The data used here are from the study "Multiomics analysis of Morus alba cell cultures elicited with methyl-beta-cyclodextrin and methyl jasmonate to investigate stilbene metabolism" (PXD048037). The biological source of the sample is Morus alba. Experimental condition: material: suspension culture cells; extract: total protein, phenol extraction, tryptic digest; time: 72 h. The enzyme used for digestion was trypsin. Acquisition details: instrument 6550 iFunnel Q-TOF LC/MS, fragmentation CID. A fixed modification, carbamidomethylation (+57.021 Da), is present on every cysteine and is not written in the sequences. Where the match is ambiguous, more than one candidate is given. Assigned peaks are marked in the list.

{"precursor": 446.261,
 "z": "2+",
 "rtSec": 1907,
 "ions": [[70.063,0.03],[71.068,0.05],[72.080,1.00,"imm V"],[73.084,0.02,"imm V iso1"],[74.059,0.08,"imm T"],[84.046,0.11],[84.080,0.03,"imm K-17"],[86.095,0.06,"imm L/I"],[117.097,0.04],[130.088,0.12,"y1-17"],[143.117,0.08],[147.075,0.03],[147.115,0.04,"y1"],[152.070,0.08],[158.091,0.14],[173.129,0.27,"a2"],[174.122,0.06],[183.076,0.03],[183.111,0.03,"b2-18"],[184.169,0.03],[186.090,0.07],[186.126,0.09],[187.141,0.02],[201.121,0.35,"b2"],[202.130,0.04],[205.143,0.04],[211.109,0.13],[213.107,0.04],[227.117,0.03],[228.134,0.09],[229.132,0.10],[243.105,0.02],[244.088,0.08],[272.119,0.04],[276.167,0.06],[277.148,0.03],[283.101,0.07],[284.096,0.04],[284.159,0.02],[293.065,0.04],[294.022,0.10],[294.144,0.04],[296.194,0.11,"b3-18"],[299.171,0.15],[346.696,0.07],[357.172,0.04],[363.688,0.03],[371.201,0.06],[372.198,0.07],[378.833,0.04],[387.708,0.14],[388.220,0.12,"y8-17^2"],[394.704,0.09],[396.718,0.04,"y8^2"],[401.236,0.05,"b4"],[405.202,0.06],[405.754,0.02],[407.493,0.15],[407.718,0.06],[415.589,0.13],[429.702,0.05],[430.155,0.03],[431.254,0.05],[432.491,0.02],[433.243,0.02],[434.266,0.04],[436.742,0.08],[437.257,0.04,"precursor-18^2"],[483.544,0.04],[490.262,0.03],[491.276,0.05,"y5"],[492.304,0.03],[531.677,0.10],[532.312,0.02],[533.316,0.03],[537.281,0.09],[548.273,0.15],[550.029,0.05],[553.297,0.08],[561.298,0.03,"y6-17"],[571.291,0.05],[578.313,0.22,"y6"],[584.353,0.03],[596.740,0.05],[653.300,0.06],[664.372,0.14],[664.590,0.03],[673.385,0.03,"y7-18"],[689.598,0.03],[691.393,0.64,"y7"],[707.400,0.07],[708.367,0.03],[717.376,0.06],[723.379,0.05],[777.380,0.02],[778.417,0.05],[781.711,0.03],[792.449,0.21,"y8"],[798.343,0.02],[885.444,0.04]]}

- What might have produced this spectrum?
  VTISSLSGK, probability 95%

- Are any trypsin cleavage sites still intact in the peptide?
  Count: 0.

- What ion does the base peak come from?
  The ion imm V accounts for m/z 72.080: the immonium ion of valine.

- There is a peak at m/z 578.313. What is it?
  The peak at m/z 578.313 belongs to y6, i.e. the last 6 residues (SSLSGK), charge 1+.

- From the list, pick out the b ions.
  b2 and b4.